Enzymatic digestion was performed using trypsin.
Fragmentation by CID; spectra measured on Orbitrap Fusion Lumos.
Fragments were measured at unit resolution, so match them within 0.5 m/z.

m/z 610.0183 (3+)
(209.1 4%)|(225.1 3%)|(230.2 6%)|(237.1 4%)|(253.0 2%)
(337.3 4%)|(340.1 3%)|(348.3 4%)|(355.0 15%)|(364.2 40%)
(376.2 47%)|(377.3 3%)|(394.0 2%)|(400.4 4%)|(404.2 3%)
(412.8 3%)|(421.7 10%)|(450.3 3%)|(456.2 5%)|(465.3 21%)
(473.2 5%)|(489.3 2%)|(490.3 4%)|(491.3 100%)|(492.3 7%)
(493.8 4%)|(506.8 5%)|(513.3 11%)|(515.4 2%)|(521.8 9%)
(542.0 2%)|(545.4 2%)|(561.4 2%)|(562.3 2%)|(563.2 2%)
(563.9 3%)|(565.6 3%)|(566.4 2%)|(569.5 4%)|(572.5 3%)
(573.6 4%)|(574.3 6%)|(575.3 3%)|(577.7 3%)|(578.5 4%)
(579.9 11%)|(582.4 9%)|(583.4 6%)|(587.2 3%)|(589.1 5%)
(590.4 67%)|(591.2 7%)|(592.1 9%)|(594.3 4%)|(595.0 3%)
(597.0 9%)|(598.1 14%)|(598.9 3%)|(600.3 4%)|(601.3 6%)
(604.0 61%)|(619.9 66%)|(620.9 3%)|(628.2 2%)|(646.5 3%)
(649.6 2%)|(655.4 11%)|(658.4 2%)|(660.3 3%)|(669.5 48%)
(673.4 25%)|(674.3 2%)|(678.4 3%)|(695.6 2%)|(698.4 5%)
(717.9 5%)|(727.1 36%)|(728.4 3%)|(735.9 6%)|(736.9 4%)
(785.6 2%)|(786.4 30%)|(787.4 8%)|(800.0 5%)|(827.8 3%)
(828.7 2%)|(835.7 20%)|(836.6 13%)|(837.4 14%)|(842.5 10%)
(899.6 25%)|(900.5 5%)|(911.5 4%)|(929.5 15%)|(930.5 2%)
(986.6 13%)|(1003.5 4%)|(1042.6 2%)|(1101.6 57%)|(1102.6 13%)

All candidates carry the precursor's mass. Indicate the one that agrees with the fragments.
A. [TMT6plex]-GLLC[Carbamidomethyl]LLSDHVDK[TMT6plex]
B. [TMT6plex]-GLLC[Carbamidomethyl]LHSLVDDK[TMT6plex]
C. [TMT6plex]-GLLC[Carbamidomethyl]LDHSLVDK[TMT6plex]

[TMT6plex]-GLLC[Carbamidomethyl]LLSDHVDK[TMT6plex], choice A. Number of matched b and y ions: 22 for A, 13 for B and 15 for C.

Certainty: confident
Identified fragments:
364.2: y4++
376.2: y1
377.3: y1 iso1
400.4: b2
421.7: y5++
465.3: y6++
491.3: y2
492.3: y2 iso1
513.3: b3
521.8: y7++
590.4: y3
591.2: y3 iso1
604.0: parent-H2O+++
619.9: b9++
655.4: b4-H2O
658.4: y9++
669.5: b10++
673.4: b4
674.3: b4 iso1
727.1: b11++
786.4: b5
787.4: b5 iso1
842.5: y5
899.6: b6
900.5: b6 iso1
929.5: y6
930.5: y6 iso1
986.6: b7
1042.6: y7
1101.6: b8
1102.6: b8 iso1